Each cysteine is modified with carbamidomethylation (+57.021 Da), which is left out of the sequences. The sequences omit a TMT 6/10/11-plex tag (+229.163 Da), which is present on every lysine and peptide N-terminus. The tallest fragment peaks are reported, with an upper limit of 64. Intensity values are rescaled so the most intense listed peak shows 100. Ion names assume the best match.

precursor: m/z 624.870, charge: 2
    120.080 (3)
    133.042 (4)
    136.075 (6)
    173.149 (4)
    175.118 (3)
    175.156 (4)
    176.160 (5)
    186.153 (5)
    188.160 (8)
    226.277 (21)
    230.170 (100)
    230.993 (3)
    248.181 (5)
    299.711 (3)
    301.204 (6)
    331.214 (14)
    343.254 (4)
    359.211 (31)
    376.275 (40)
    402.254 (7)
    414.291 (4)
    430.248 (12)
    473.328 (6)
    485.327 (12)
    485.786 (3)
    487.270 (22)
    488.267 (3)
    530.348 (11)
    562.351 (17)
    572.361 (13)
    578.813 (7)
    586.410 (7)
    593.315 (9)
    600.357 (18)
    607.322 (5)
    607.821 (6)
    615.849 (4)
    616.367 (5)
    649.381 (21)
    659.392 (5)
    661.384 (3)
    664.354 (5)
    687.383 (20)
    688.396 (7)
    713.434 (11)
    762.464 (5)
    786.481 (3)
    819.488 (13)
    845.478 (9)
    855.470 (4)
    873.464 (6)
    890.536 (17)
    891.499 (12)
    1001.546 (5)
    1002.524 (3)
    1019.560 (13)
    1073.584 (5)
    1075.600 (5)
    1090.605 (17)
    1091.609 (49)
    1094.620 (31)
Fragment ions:
230.170 → intact tag
331.214 → a1
359.211 → b1
376.275 → y1
402.254 → a2
430.248 → b2
487.270 → b3
562.351 → y2
572.361 → a4
600.357 → b4
649.381 → y3
659.392 → a5
687.383 → b5
762.464 → y4
819.488 → y5
873.464 → b6
890.536 → y6
Likeliest peptide: EAGLSWK (very strong, 99%)
Modified residues: only the fixed ones; Elemental formula: C52[13C]8H95N11[15N]2O15; Calculated mass: 1247.7280 Da; Species: Homo sapiens; Precursor neutral mass: 1247.725 Da

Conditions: The material is from Homo sapiens. Conditions of this sample: strain: SaOS-2; material: osteosarcoma cells; tmt mix: MST4 overexpression and empty vector control, three replicates each. Digestion enzyme: trypsin. The instrument was Orbitrap Fusion, and the fragmentation method was HCD.